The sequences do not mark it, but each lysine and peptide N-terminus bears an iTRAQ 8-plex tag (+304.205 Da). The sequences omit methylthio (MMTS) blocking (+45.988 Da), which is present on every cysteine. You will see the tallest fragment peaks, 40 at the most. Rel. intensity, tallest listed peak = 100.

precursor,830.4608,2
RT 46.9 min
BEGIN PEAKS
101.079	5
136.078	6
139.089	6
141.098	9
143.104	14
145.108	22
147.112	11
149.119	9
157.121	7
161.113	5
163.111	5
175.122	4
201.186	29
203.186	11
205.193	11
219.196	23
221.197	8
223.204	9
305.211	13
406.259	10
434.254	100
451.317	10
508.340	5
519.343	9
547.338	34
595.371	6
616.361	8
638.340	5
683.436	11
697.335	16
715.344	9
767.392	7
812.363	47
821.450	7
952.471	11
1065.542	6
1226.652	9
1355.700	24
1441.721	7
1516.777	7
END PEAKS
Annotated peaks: 451.317 is y1 +K; 508.340 is y2 +G; 595.371 is y3 +S; 1226.652 is y9; 434.254 is b1 +E; 638.340 is b3 +GF; 767.392 is b4 +E; 952.471 is b6 +GQ; 1065.542 is b7 +I; 406.259 is a1; 821.450 is precursor-H2O++; 305.211 is whole tag
Putative peptide: EGFEGQISGK (0.99)
Modifications: only the fixed ones; Elemental formula: C59[13C]14H118N18[15N]2O23; Theoretical neutral mass: 1658.9089 Da; Matched intensity: 34%; Residues the ladder does not order: G2-F3, G5-Q6

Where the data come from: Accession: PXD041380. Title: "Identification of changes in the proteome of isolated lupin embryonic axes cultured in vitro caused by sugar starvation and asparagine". Species listed for the study: Lupinus albus and Lupinus mutabilis. Conditions of this sample: material: embryonic axes; time: 96 h in vitro culture; medium: Heller medium. The peptides result from digestion with trypsin. Instrument for these spectra: Q Exactive.